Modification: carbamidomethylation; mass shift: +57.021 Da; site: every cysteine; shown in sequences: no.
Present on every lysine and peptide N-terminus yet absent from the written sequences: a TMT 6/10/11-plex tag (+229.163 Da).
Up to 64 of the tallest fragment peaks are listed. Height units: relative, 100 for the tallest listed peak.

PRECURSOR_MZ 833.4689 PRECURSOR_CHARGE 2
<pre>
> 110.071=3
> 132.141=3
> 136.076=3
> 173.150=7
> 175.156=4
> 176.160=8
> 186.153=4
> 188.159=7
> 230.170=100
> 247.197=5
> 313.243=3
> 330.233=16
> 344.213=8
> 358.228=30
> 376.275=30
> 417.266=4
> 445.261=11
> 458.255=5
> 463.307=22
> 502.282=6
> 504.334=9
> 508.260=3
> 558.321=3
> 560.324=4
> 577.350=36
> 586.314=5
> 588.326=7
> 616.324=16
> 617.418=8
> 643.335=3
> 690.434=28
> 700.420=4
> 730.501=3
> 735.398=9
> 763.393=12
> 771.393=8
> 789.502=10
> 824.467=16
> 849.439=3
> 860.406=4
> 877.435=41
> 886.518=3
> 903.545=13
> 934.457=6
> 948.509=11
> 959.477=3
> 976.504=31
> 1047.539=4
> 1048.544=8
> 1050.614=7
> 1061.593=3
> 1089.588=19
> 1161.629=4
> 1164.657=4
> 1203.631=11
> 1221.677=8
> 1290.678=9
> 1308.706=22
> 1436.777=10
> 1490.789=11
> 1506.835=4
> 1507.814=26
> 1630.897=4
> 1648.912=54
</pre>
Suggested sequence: QSGNFNVINSK, near certain
PTMs: only the fixed ones; Precursor mass error: -1.1 ppm; Bonds covered: 10 of 10; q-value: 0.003; Neutral mass: 1664.923 Da; Residues whose order the peaks leave open: none
What each peak is:
cleaved tag: 230.170
a1: 330.233
b1: 358.228
y1: 376.275
a2: 417.266
b2: 445.261
y2: 463.307
b3: 502.282
y3-NH3: 560.324
y3: 577.350
a4: 588.326
b4: 616.324
y4: 690.434
a5: 735.398
b5: 763.393
y5: 789.502
parent-H2O²⁺: 824.467
a6: 849.439
b6-NH3: 860.406
b6: 877.435
y6-NH3: 886.518
y6: 903.545
a7: 948.509
b7-NH3: 959.477
b7: 976.504
y7: 1050.614
a8: 1061.593
b8: 1089.588
y8: 1164.657
b9: 1203.631
y9: 1221.677
y10: 1308.706

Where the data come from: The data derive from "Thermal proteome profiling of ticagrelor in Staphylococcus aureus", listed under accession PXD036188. The sample was taken from Staphylococcus aureus. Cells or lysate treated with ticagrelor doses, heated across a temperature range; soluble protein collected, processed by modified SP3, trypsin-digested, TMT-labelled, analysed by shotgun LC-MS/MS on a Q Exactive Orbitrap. Recorded for this sample: tmt mix: ticagrelor doses and temperatures (2D thermal proteome profiling). The peptides come from proteins digested with trypsin. MS instrument: Q Exactive.